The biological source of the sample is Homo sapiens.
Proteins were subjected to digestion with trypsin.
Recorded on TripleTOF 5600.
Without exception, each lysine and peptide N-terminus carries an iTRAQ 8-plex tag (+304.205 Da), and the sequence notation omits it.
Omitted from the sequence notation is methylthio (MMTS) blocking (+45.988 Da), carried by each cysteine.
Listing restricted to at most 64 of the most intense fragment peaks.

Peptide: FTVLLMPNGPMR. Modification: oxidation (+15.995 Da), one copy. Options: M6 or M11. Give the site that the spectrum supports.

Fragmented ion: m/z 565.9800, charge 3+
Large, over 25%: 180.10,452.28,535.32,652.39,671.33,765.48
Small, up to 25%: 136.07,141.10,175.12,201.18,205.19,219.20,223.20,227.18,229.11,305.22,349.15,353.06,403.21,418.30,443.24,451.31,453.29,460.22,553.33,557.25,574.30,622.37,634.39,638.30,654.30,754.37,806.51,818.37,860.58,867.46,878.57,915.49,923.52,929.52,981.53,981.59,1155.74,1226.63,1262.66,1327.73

Placement on M6 fits y3 at 403.21 and y6 at 671.33; placement on M11 does not. The modification is placed on M6, which gives FTVLLM[+15.9949]PNGPMR.

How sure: near certain, 99%
Peak assignments:
- 175.12: y1
- 227.18: internal-LL
- 305.22: whole tag
- 403.21: y3
- 452.28: b1
- 535.32: b2-H2O
- 553.33: b2
- 557.25: y5-NH3
- 634.39: b3-H2O
- 652.39: b3
- 654.30: y6-NH3
- 671.33: y6
- 754.37: y7-CH4SO
- 765.48: b4
- 818.37: y7
- 878.57: b5
- 1226.63: y11-H2O